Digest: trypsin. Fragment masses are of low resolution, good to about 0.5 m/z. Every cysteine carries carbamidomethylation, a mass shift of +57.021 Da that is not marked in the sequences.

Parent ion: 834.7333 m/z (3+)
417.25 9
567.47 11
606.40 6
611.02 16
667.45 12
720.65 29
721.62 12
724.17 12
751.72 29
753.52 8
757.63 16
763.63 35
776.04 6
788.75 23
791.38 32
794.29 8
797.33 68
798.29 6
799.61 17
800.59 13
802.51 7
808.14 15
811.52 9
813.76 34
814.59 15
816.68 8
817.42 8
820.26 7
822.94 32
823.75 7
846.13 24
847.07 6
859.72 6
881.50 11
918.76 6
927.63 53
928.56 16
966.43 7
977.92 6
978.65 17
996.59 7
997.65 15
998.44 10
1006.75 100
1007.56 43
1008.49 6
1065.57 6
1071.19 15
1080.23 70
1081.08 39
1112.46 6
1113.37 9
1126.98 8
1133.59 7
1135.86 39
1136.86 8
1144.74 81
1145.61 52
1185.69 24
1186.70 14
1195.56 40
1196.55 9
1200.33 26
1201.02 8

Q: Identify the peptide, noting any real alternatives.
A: ITEM[+15.9949]GTYDELLSHDGAFAQFLK
P(correct): 99%
Other possibilities: none

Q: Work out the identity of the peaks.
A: 567.47 is y10²⁺, 606.40 is y5, 611.02 is y11²⁺, 667.45 is y12²⁺, 720.65 is y19³⁺, 724.17 is y13²⁺, 753.52 is y6, 763.63 is y20³⁺, 788.75 is y14²⁺, 794.29 is b7-H2O, 797.33 is y21³⁺, 802.51 is b14-H2O²⁺, 811.52 is b14²⁺, 846.13 is y15²⁺, 881.50 is y8, 927.63 is y16²⁺, 977.92 is y17²⁺, 996.59 is y9, 997.65 is y18-H2O²⁺, 1006.75 is y18²⁺, 1071.19 is y19-H2O²⁺, 1080.23 is y19²⁺, 1133.59 is y10, 1144.74 is y20²⁺

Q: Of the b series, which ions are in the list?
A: b14.

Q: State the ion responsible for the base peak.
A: The ion y18²⁺ accounts for m/z 1006.75: the last 18 residues (GTYDELLSHDGAFAQFLK), charge 2+.